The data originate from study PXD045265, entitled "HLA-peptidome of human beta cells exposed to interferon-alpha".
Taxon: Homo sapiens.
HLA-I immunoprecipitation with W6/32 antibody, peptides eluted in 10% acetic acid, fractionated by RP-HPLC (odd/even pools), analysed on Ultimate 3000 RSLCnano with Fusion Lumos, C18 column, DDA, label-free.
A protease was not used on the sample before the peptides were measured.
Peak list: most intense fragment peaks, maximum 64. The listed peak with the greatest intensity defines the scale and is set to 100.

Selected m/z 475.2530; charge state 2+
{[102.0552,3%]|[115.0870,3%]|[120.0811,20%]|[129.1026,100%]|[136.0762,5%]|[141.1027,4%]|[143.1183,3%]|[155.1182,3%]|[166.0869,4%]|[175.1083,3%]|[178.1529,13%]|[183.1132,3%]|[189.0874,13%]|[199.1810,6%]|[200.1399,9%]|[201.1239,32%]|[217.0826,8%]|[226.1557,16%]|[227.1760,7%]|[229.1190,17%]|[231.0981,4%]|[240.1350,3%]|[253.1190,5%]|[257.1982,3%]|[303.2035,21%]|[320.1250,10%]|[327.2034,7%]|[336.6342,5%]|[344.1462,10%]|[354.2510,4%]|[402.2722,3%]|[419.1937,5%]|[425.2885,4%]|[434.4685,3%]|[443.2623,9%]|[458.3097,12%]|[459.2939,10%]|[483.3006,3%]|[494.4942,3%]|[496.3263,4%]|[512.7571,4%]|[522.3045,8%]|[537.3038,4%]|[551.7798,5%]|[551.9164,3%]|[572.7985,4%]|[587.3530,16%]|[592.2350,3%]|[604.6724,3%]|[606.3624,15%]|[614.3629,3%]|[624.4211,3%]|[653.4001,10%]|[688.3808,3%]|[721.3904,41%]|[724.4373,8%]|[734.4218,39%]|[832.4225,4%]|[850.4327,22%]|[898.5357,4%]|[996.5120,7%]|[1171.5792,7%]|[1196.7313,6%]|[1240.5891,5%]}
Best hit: VEDFGVKGV (prob. 0.99)
Elemental formula: C43H68N10O14 | Mass error: -0.2 ppm | Matched intensity: 35% | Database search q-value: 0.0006 | Protein match: Ubiquitin carboxyl-terminal hydrolase BAP1 (BAP1, Q92560) | Location: 19-27 | Species: Homo sapiens
Ions assigned: 175.1083 is y2; 303.2035 is y3; 402.2722 is y4; 459.2939 is y5; 606.3624 is y6; 721.3904 is y7; 850.4327 is y8; 229.1190 is b2; 344.1462 is b3; 832.4225 is b8; 201.1239 is a2; 320.1250 is internal DFG; 419.1937 is internal DFGV; 102.0552 is imm. E; 120.0811 is imm. F